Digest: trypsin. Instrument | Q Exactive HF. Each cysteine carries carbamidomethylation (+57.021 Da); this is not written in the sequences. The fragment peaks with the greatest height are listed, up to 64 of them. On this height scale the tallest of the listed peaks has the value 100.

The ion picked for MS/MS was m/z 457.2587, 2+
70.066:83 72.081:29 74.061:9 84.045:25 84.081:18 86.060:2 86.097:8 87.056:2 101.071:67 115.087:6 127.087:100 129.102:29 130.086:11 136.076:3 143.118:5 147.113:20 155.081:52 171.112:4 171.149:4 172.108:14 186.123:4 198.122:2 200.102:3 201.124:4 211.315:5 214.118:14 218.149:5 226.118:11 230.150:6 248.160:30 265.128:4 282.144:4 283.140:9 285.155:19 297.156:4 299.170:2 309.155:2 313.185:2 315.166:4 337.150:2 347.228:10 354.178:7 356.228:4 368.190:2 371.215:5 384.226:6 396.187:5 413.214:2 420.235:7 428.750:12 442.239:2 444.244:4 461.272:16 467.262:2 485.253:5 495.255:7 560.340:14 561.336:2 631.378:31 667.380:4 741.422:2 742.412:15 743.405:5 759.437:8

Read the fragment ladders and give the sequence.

The 2+ precursor at m/z 457.2587 corresponds to a neutral mass of 912.503 Da.

y ladder as read from the C-terminus, with water plus a proton (19.018) as the base:
y1 147.113: +128.095 = K
y2 248.160: +101.047 = T
y3 347.228: +99.068 = V
y4 461.272: +114.044 = N
y5 560.340: +99.068 = V
y6 631.378: +71.038 = A
y7 759.437: +128.059 = Q
Whole peptide (MH+) minus the last y ion: 154.07 = a gap that may be G + P (this step gives no order)

We read the b series from the N-terminus, starting from a proton (1.007):
b2 155.081: +154.074 = a gap that may be G + P (this step gives no order)
b3 283.140: +128.059 = Q
b4 354.178: +71.038 = A

Combined: [154.074]QAVNVTK. These steps give only the mass of each gap.

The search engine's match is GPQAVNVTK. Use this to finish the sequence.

Gap 154.074 -> GP (154.074)
Total: 912.503 Da calculated, 912.503 Da from the precursor.

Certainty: 99%
What each peak is: 147.113 = y1; 248.160 = y2; 347.228 = y3; 461.272 = y4; 560.340 = y5; 631.378 = y6; 759.437 = y7; 428.750 = y8++; 155.081 = b2; 283.140 = b3; 354.178 = b4; 129.102 = y1-H2O; 130.086 = y1-NH3; 230.150 = y2-H2O; 444.244 = y4-NH3; 741.422 = y7-H2O; 742.412 = y7-NH3; 371.215 = y7-H2O++; 420.235 = y8-NH3++; 265.128 = b3-H2O; 337.150 = b4-NH3; 127.087 = a2; 143.118 = int(AV-CO); 171.112 = int(AV); 172.108 = int(QA-CO); 186.123 = int(VN-CO); 198.122 = int(PQ-CO); 200.102 = int(QA); 201.124 = int(VT); 214.118 = int(VN); 226.118 = int(PQ); 285.155 = int(AVN); 297.156 = int(PQA); 299.170 = int(QAV); 313.185 = int(VNV); 315.166 = int(NVT); 384.226 = int(AVNV); 413.214 = int(QAVN); 70.066 = P immonium; 72.081 = V immonium; 74.061 = T immonium; 84.045 = Q-NH3 immonium; 84.081 = K-NH3 immonium; 87.056 = N immonium; 101.071 = Q immonium